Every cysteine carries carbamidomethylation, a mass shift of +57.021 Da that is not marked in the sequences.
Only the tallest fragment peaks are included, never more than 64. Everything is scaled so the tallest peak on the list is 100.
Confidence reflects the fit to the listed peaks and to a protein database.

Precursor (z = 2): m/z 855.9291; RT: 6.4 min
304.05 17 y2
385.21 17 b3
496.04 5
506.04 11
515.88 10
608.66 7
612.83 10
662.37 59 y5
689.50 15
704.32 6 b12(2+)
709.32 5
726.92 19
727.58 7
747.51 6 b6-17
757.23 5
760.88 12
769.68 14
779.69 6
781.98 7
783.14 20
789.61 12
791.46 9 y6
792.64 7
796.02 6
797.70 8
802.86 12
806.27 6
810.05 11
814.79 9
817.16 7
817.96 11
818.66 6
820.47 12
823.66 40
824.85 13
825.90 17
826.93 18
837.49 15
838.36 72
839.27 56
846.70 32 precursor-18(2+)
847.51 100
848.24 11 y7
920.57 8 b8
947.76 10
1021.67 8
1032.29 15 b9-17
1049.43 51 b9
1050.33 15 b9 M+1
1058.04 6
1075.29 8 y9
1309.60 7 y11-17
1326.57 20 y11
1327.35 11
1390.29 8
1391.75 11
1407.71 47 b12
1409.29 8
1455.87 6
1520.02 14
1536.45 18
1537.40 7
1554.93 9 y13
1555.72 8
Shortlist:
1. RVEHNQVGEKTEER (very strong)
PTMs: none; Precursor mass error: -0.5 ppm; Share of listed intensity explained: 32%; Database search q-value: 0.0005; Protein match: Isoform Gamma of Lamina-associated polypeptide 2, isoforms beta/gamma (TMPO, P42167-2); Location: 216-229; Measured neutral mass: 1709.844 Da; Order not fixed by the main ion series: V2-E3, H4-N5, Q6-V7, K10-E12, E13-R14

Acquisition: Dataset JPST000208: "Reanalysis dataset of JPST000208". The biological material was derived from Homo sapiens. Sample details: material: cultured cells; health: colorectal cancer; mixed cell lines: SW480 (non-metastatic) and SW620 (metastatic). The protein sample was treated with trypsin for digestion. The instrument was LTQ Orbitrap Velos. Fragments were measured at unit resolution, so match them within 0.5 m/z.